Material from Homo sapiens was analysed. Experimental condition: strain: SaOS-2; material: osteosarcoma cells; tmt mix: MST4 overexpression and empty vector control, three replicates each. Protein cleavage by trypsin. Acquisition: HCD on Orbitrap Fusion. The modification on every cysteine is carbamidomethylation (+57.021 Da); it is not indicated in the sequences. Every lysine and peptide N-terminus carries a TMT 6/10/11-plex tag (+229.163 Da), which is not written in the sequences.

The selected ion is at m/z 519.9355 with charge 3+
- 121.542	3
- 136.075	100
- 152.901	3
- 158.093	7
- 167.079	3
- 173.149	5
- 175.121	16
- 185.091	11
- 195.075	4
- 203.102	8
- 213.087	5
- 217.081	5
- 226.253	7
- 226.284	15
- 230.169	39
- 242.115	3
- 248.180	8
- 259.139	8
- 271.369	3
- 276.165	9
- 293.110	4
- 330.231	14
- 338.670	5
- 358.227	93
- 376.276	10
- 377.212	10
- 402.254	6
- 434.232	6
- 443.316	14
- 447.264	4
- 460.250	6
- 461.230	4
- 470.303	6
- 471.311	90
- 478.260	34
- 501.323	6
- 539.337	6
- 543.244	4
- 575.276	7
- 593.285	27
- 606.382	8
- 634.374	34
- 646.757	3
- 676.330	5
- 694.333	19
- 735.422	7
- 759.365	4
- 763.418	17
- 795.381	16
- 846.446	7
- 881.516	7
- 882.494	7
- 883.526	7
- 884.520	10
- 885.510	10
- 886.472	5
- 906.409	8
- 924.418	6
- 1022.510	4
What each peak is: immonium Y = 136.08, y1-NH3 = 158.09, y1 = 175.12, int. TT-H2O = 185.09, int. TT = 203.10, int. TD = 217.08, whole tag = 230.17, y2-NH3 = 259.14, y2 = 276.17, int. YE = 293.11, a1 = 330.23, b1 = 358.23, y3 = 377.21, a2 = 443.32, y4-H2O = 460.25, y4-NH3 = 461.23, b2 = 471.31, y4 = 478.26, y5-H2O = 575.28, y5 = 593.29, a3 = 606.38, b3 = 634.37, y6-H2O = 676.33, y6 = 694.33, a4 = 735.42, b4 = 763.42, y7 = 795.38, b5-H2O = 846.45, y8-H2O = 906.41, y8 = 924.42
Top candidate: QLYETTDTTTR
Match probability: 99%
Theoretical neutral mass: 1556.7885 Da; Share of listed intensity explained: 79%; Cleavages seen: 10 of 10; Organism: Homo sapiens; Observed mass: 1556.785 Da; Residues the ladder does not order: none